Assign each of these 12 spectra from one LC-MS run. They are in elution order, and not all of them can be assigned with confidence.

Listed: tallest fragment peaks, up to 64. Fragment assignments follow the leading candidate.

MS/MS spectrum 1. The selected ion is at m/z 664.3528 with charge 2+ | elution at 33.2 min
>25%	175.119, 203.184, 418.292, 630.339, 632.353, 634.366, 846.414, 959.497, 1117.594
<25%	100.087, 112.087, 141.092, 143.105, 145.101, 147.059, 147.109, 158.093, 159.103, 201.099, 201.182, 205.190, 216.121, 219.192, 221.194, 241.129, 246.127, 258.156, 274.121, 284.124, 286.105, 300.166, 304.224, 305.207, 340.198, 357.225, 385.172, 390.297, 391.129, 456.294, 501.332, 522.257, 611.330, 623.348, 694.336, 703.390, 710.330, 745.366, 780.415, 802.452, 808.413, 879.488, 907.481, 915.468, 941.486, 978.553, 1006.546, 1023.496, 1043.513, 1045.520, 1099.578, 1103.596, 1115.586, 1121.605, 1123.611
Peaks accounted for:
- 175.12: y1
- 694.34: y5
- 418.29: b1
- 634.37: b3
- 808.41: b4
- 907.48: b5
- 1006.55: b6
- 158.09: y1-NH3
- 258.16: y2-CH4SO
- 357.23: y3-CH4SO
- 630.34: y5-CH4SO
- 745.37: y6-CH4SO
- 846.41: y7-CH4SO
- 501.33: b2-H2O
- 390.30: a1
- 780.42: a4
- 879.49: a5
- 978.55: a6
- 632.35: precursor-CH4SO²⁺
- 112.09: R-NH3 immonium
Peptide call: [iTRAQ8plex]-LTDC[Propionamide]VVM[Oxidation]R
Est. probability: 0.90
Molecular formula: C48[13C]7H98N15[15N]O17S2; Error: -2.4 ppm; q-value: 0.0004

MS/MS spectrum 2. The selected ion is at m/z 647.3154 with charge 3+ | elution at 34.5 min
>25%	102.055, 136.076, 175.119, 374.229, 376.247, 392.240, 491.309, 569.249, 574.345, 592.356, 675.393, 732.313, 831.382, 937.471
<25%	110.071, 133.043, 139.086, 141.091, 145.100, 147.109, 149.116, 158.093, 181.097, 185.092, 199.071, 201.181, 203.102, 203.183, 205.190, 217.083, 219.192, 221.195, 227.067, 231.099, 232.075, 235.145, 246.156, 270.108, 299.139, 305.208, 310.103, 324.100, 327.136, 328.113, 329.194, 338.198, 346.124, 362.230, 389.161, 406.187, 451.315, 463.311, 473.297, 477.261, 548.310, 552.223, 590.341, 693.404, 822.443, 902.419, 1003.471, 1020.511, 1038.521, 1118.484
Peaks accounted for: no ion series assigned
Peptide call: unassigned

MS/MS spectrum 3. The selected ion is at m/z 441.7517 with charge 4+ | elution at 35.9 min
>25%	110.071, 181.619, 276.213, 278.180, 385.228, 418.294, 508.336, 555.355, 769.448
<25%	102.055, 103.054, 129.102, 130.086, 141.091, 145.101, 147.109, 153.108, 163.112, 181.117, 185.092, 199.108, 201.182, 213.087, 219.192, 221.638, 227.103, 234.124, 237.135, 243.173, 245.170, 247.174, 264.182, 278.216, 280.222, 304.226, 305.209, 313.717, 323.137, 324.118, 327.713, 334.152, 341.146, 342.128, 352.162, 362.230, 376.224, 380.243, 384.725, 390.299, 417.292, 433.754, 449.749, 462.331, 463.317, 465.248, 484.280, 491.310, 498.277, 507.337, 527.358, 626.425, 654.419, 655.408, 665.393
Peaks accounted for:
- 449.75: y4²⁺
- 498.28: y5²⁺
- 418.29: b1
- 555.36: b2
- 278.18: b2²⁺
- 654.42: b3
- 327.71: b3²⁺
- 769.45: b4
- 385.23: b4²⁺
- 433.75: b5²⁺
- 376.22: b4-H2O²⁺
- 390.30: a1
- 527.36: a2
- 626.43: a3
- 185.09: internal DP-CO
- 213.09: internal DP
- 237.14: internal HV
- 352.16: internal HVD
- 110.07: H immonium
- 305.21: tag ion
Peptide call: [iTRAQ8plex]-LHVDPE[Carbamidomethyl]NFK[iTRAQ8plex]
Est. probability: 0.55

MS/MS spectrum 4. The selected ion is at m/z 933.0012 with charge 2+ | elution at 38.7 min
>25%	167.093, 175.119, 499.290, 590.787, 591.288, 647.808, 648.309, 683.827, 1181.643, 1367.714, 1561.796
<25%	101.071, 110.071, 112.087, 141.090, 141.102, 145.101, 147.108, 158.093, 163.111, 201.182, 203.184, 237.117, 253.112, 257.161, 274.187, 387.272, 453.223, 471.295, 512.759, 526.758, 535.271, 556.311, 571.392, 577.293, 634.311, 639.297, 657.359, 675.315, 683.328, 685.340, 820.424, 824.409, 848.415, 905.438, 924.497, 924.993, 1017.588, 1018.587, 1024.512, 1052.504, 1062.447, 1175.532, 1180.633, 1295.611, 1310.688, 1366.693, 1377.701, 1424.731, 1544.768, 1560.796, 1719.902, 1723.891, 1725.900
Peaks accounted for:
- 175.12: y1
- 274.19: y2
- 387.27: y3
- 571.39: y5
- 1017.59: y9
- 1180.63: y10
- 1366.69: y12
- 499.29: b1
- 556.31: b2
- 848.42: b4
- 905.44: b5
- 1052.50: b6
- 526.76: b6²⁺
- 590.79: b7²⁺
- 647.81: b8²⁺
- 683.33: b9²⁺
- 158.09: y1-NH3
- 257.16: y2-NH3
- 639.30: b8-NH3²⁺
- 471.30: a1
- 657.36: a3
- 820.42: a4
- 1024.51: a6
- 924.50: precursor-NH3²⁺
- 101.07: Q immonium
- 110.07: H immonium
- 112.09: R-NH3 immonium
- 591.29: b7²⁺ M+1
- 924.99: precursor-NH3²⁺ M+1
Peptide call: [iTRAQ8plex]-H[Carbamidomethyl]GEYGFQNALIVR
Est. probability: 0.75

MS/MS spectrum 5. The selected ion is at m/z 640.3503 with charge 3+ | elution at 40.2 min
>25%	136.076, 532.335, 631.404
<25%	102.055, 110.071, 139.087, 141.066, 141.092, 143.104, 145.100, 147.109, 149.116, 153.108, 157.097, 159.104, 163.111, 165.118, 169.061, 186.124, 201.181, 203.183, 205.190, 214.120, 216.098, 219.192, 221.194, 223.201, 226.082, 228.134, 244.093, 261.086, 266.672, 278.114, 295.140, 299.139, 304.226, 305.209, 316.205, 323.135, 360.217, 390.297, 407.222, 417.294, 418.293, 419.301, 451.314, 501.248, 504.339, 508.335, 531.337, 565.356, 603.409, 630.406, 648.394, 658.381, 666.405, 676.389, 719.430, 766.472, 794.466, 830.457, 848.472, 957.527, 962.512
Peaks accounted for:
- 451.31: y1
- 508.34: y2
- 565.36: y3
- 648.39: y4
- 719.43: y5
- 360.22: y5²⁺
- 848.47: y6
- 962.51: y7
- 418.29: b1
- 532.34: b2
- 631.40: b3
- 794.47: b4
- 957.53: b5
- 830.46: y6-H2O
- 390.30: a1
- 504.34: a2
- 603.41: a3
- 766.47: a4
- 141.07: internal T[Dehydrated]G
- 216.10: internal NE-CO
- 226.08: internal NE-H2O
- 244.09: internal NE
- 278.11: internal YN
- 102.06: E immonium
- 136.08: Y immonium
- 305.21: tag ion
Peptide call: [iTRAQ8plex]-INVYYNEAT[Dehydrated]GGK[iTRAQ8plex]
Est. probability: 0.70
Other contenders: [iTRAQ8plex]-INVYYNE[Dehydrated]ATGGK[iTRAQ8plex] (prob. 0.10)
The fragments leave the site open.

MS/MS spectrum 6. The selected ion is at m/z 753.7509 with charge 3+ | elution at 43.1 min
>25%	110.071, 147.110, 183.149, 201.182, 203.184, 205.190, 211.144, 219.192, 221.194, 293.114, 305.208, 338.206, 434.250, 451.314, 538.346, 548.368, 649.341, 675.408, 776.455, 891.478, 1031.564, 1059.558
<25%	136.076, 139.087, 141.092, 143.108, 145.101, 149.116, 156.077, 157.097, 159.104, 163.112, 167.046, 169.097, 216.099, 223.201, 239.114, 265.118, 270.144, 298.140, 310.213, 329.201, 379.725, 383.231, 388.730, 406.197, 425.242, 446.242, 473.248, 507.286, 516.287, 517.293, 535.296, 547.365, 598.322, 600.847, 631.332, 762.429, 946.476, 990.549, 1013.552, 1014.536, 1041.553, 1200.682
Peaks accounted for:
- 451.31: y1
- 538.35: y2
- 675.41: y3
- 338.21: y3²⁺
- 776.46: y4
- 388.73: y4²⁺
- 891.48: y5
- 446.24: y5²⁺
- 990.55: y6
- 1200.68: y8
- 600.85: y8²⁺
- 434.25: b1
- 535.30: b2
- 649.34: b3
- 762.43: b4
- 946.48: b6
- 1059.56: b7
- 329.20: y3-H2O²⁺
- 379.73: y4-H2O²⁺
- 517.29: b2-H2O
- 631.33: b3-H2O
- 1041.55: b7-H2O
- 1031.56: a7
- 183.15: internal LP-CO
- 211.14: internal LP
- 216.10: internal TN
- 239.11: internal TH
- 298.14: internal LDS[Dehydrated]
- 310.21: internal PLV
- 110.07: H immonium
Peptide call: [iTRAQ8plex]-ETNLDS[Dehydrated]LPLVDTHSK[iTRAQ8plex]
Est. probability: 0.50
Other contenders: [iTRAQ8plex]-ETNLD[Dehydrated]SLPLVDTHSK[iTRAQ8plex] (prob. 0.40)
The fragments leave the site open.
Taxon: Capra hircus

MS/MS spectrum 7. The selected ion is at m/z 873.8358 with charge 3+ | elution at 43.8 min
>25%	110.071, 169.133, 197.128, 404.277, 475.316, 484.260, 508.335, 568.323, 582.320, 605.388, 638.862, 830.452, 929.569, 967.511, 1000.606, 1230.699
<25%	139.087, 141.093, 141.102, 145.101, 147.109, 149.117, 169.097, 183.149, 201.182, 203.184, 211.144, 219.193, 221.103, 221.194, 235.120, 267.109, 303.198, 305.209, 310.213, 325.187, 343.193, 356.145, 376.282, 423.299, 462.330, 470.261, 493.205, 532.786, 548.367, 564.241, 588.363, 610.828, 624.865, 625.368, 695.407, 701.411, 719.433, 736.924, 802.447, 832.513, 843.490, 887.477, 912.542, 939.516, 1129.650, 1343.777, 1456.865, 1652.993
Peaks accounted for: no ion series assigned
Peptide call: no peptide assigned

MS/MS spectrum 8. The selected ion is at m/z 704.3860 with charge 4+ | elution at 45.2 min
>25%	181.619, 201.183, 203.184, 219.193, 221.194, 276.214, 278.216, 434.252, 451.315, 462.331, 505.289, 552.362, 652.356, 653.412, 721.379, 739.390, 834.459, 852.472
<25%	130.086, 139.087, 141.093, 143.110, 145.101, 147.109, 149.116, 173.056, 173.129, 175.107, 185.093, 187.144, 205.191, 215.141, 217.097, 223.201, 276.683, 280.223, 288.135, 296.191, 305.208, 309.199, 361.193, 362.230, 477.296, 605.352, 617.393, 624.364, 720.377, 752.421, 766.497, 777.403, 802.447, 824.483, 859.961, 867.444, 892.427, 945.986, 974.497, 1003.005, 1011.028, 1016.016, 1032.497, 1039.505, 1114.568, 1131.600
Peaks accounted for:
- 451.32: y1
- 552.36: y2
- 276.68: y2²⁺
- 653.41: y3
- 766.50: y4
- 434.25: b1
- 505.29: b2
- 652.36: b3
- 739.39: b4
- 852.47: b5
- 802.45: b8²⁺
- 859.96: b9²⁺
- 945.99: b11²⁺
- 974.50: b12²⁺
- 721.38: b4-H2O
- 834.46: b5-H2O
- 1016.02: b13-H2O²⁺
- 477.30: a2
- 624.36: a3
- 824.48: a5
- 173.06: internal DG
- 605.35: internal D[Carbamidomethyl]K[iTRAQ8plex]
- 720.38: internal D[Carbamidomethyl]K[iTRAQ8plex]D
- 752.42: internal FD[Carbamidomethyl]K[iTRAQ8plex]
- 777.40: internal D[Carbamidomethyl]K[iTRAQ8plex]DG
- 867.44: internal FD[Carbamidomethyl]K[iTRAQ8plex]D
- 305.21: tag ion
Peptide call: [iTRAQ8plex]-EAFSLFD[Carbamidomethyl]K[iTRAQ8plex]DGDGTITTK[iTRAQ8plex]
Est. probability: 0.30
Other contenders: [iTRAQ8plex]-EAFSLFDK[iTRAQ8plex]D[Carbamidomethyl]GDGTITTK[iTRAQ8plex] (prob. 0.25); [iTRAQ8plex]-EAFSLFDK[iTRAQ8plex]DGD[Carbamidomethyl]GTITTK[iTRAQ8plex] (prob. 0.20)
The fragments leave the site open.

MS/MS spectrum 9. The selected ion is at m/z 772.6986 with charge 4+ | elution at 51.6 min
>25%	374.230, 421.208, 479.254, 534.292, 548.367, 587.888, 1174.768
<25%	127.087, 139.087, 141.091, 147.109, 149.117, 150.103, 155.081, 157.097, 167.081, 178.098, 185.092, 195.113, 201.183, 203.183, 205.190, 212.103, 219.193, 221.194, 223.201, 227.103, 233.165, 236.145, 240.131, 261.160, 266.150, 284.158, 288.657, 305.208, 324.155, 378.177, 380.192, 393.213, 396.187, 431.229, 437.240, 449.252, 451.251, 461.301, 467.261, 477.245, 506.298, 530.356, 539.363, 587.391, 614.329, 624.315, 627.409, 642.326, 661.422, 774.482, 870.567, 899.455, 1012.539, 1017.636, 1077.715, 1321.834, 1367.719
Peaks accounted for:
- 548.37: y2
- 1077.72: y4
- 539.36: y4²⁺
- 1174.77: y5
- 587.89: y5²⁺
- 1321.83: y6
- 661.42: y6²⁺
- 479.25: b1
- 899.46: b5
- 1012.54: b6
- 530.36: y2-H2O
- 212.10: internal PGG
- 266.15: internal PSV-H2O
- 284.16: internal PSV
- 324.16: internal PPE
- 396.19: internal PGGPS
- 421.21: internal PPPE
- 431.23: internal PSVF
- 534.29: internal PPPEL
- 627.41: internal PPK[iTRAQ8plex]
- 305.21: tag ion
Peptide call: [iTRAQ8plex]-C[Propionamide]PPPELPGGPSVFIFPPK[iTRAQ8plex]PK[iTRAQ8plex]
Est. probability: 0.40

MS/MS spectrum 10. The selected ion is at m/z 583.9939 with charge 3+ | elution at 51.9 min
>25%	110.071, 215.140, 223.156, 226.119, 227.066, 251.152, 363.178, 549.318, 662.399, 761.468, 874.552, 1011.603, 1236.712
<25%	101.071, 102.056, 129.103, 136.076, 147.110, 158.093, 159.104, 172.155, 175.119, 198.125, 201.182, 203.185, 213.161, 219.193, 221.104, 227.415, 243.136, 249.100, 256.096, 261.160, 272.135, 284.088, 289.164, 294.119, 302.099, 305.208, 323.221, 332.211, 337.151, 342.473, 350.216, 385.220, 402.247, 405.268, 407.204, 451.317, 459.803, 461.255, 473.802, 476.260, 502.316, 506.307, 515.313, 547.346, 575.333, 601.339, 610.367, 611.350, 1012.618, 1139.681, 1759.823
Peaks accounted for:
- 175.12: y1
- 289.16: y3
- 402.25: y4
- 549.32: y5
- 662.40: y6
- 761.47: y7
- 874.55: y8
- 1011.60: y9
- 506.31: y9²⁺
- 1139.68: y10
- 1236.71: y11
- 243.14: b2
- 601.34: b11²⁺
- 158.09: y1-NH3
- 272.14: y3-NH3
- 385.22: y4-NH3
- 215.14: a2
- 198.13: internal PQ-CO
- 213.16: internal LV
- 223.16: internal HL-CO
- 226.12: internal PQ
- 251.15: internal HL
- 261.16: internal LF
- 284.09: internal EDG-H2O
- 302.10: internal EDG
- 350.22: internal HLV
- 363.18: internal PQH
- 476.26: internal PQHL
- 575.33: internal PQHLV
- 101.07: Q immonium
- 102.06: E immonium
- 110.07: H immonium
Peptide call: IEDGVPQHLVLFLGGR
Est. probability: 0.99
Molecular formula: C80H128N22O22; Error: +1.4 ppm; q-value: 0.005

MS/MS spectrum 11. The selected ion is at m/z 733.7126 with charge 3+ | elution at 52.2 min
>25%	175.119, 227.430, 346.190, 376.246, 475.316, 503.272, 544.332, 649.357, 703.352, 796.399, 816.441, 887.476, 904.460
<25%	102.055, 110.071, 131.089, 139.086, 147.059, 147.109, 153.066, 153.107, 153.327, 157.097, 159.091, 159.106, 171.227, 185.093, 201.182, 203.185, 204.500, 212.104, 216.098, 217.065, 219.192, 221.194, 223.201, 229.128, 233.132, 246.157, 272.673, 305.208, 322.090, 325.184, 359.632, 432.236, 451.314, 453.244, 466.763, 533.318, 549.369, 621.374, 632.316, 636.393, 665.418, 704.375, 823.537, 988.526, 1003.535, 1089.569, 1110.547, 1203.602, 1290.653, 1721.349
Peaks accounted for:
- 175.12: y1
- 246.16: y2
- 432.24: y3
- 503.27: y4
- 632.32: y5
- 703.35: y6
- 816.44: y7
- 887.48: y8
- 988.53: y9
- 1089.57: y10
- 1203.60: y11
- 1290.65: y12
- 376.25: b1
- 475.32: b2
- 649.36: b3
- 796.40: b4
- 1110.55: b7
- 229.13: y2-NH3
- 621.37: a3
- 216.10: internal NT
- 322.09: internal C[Propionamide]M[Oxidation]
- 102.06: E immonium
- 159.09: W immonium
Peptide call: [iTRAQ8plex]-AVC[Propionamide]M[Oxidation]LSNTTAIAEAWAR
Est. probability: 0.90
Molecular formula: C87[13C]7H155N26[15N]O29S2; Error: +1.3 ppm; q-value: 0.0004

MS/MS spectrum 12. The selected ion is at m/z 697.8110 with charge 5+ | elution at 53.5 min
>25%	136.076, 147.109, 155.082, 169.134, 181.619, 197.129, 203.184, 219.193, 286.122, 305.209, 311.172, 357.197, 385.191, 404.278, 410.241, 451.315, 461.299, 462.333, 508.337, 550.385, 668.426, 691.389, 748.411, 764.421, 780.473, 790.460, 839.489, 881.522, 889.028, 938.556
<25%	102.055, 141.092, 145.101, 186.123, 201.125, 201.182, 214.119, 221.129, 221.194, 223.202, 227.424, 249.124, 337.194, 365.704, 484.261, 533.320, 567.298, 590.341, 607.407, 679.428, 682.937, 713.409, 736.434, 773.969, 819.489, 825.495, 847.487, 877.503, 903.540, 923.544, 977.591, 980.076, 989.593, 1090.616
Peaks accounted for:
- 451.32: y1
- 550.39: y2
- 679.43: y3
- 780.47: y4
- 881.52: y5
- 404.28: b1
- 533.32: b2
- 691.39: b4
- 790.46: b5
- 903.54: b6
- 668.43: b7²⁺
- 839.49: b10²⁺
- 889.03: b11²⁺
- 938.56: b12²⁺
- 980.08: b13-H2O²⁺
- 311.17: internal PVN
- 410.24: internal PVNV
- 102.06: E immonium
- 305.21: tag ion
Peptide call: [iTRAQ8plex]-VETGVLK[iTRAQ8plex]PGM[Carbamidomethyl]VVTFAPVNVTTEVK[iTRAQ8plex]
Est. probability: 0.45
Other contenders: [iTRAQ8plex]-VE[Carbamidomethyl]TGVLK[iTRAQ8plex]PGMVVTFAPVNVTTEVK[iTRAQ8plex] (prob. 0.10)
The fragments leave the site open.

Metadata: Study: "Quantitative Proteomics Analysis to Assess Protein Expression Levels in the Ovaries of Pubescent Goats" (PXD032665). The sample comes from Capra hircus. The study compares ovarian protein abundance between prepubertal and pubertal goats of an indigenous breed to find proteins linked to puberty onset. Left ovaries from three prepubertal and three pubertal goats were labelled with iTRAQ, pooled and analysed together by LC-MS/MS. Sample details: strain: Anhui white goat; material: ovary; itraq mix: prepubertal and pubertal ovaries. Protease: trypsin. The mass spectrometer used for acquisition was Q Exactive HF.